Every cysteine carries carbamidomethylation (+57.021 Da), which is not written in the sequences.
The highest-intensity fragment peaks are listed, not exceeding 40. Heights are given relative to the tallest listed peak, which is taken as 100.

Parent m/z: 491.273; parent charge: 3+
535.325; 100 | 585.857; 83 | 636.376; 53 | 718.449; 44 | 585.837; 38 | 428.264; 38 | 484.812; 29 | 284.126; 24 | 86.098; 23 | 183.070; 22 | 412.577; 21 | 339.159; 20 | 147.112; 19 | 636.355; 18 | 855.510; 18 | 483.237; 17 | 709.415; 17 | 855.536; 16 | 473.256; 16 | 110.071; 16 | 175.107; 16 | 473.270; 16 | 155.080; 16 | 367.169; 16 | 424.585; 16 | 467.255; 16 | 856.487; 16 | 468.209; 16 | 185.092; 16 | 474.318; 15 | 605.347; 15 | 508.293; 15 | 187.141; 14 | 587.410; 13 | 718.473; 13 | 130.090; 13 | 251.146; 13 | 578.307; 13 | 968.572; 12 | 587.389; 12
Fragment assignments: 147.112: y1 +K, 187.141: y3++ +LL, 587.410: y5 +LT, 718.449: y6 +M, 855.510: y7 +H, 428.264: y7++, 535.325: y9++ +TL, 585.857: y10++ +T, 636.376: y11++ +T, 424.585: y11+++, 284.126: b3-H2O, 483.237: TLHM internal, 86.098: Imm-L/I, 110.071: Imm-H
Assignment: EATTTLHMLTLLK
Posterior probability: 0.99
PTMs: none
Matched intensity: 52%
Bonds covered: 8 of 12
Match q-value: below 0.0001
Source protein: RRP12-like protein (RRP12, Q5JTH9)
Residues: 300-312
Neutral mass: 1470.797 Da

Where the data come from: Organism(s): Homo sapiens. The sample: strain: 201B7 induced pluripotent stem cell line (passage 32); material: cell lysate tryptic digest. Digestion was done with trypsin. What were the spectra measured on? TripleTOF 5600.